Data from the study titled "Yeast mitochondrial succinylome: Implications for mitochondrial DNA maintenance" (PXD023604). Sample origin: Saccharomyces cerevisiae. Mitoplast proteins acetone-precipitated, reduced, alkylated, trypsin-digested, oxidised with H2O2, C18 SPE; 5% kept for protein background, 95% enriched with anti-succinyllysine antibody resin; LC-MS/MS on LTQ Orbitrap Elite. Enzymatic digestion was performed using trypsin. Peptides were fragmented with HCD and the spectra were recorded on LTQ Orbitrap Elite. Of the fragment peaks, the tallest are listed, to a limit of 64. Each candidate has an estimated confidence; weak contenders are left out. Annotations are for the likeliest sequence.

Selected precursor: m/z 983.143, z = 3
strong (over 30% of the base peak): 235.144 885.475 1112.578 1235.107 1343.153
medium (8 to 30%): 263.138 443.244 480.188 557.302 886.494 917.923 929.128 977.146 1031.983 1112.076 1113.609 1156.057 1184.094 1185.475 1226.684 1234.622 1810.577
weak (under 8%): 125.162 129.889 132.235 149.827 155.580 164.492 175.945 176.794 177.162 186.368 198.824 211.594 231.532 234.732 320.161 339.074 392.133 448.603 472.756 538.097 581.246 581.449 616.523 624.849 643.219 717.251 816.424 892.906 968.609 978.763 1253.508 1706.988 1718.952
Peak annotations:
* 235.144 = a(2)
* 263.138 = b(2)
* 320.161 = b(3)
* 443.244 = y(8)²⁺
* 480.188 = b(4)
* 557.302 = y(9)²⁺
* 581.246 = b(5)
* 885.475 = y(8)
* 917.923 = b(17)²⁺
* 977.146 = parent-H2O³⁺
* 1031.983 = b(18)²⁺
* 1112.076 = y(19)²⁺
* 1112.578 = y(19)²⁺ 13C
* 1113.609 = y(9)
* 1184.094 = y(21)²⁺
* 1226.684 = y(10)
* 1234.622 = y(22)²⁺
* 1343.153 = y(24)²⁺
Candidate: YVGC(cam)TGSPAGSHTIM(ox)WLK(succ)PTVNEVAR
Estimated probability: 0.90
Intensity explained: 60% | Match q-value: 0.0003 | From protein: Cytochrome c oxidase subunit 4, mitochondrial (COX4, P04037) | Protein positions: 108-133 | Neutral mass: 2946.407 Da | Order not shown by the fragments: Y1-V2, G6-S7, P8-W16, P19-R26